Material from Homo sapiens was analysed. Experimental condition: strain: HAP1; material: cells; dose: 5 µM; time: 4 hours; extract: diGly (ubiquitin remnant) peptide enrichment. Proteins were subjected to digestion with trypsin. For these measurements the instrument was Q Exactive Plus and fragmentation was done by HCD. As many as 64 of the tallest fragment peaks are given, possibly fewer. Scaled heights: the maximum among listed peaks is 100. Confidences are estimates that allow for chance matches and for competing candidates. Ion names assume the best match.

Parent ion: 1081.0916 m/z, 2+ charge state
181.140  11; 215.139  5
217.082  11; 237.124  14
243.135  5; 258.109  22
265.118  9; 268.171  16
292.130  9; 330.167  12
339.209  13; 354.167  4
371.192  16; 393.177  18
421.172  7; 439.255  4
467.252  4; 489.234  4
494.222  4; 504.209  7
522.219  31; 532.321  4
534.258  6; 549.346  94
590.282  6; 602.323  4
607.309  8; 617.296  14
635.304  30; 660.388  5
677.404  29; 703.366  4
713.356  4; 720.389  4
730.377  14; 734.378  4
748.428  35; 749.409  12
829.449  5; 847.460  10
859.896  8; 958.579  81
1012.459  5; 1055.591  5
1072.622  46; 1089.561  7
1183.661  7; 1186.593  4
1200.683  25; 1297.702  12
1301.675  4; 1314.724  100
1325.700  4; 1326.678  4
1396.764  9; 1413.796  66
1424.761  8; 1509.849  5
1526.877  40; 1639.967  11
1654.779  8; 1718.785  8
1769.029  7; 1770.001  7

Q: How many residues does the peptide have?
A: Residues: 19.

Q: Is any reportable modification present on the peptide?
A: Yes. Modification(s): a heavy SILAC label on R19.

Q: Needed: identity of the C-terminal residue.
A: Arginine, R.

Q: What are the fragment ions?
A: y1 at 181.140, y2 at 268.171, y3 at 339.209, y5 at 549.346, y6 at 677.404, y9 at 958.579, y10 at 1072.622, y11 at 1200.683, y12 at 1314.724, y13 at 1413.796, y14 at 1526.877, y15 at 1639.967, b2 at 265.118, b3 at 393.177, b4 at 522.219, b5 at 635.304, b7 at 847.460, b9 at 1089.561, y5-NH3 at 532.321, y10-NH3 at 1055.591, y11-NH3 at 1183.661, y12-NH3 at 1297.702, y13-NH3 at 1396.764, y14-NH3 at 1509.849, b4-H2O at 504.209, b5-H2O at 617.296, b6-H2O at 730.377, b7-H2O at 829.449, a2 at 237.124, a4 at 494.222, a5 at 607.309, int EL-CO at 215.139, int EL at 243.135, int QE at 258.109, int YQ at 292.130, int QEL at 371.192, int YQE at 421.172, int YQEL at 534.258

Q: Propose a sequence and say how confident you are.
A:
* TYQELLVNQNPIAQPLASR(+6.02) - 0.99

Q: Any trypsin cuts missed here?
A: No, none.

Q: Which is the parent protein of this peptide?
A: H/ACA ribonucleoprotein complex subunit 2 (NHP2, Q9NX24), residues 23 to 41.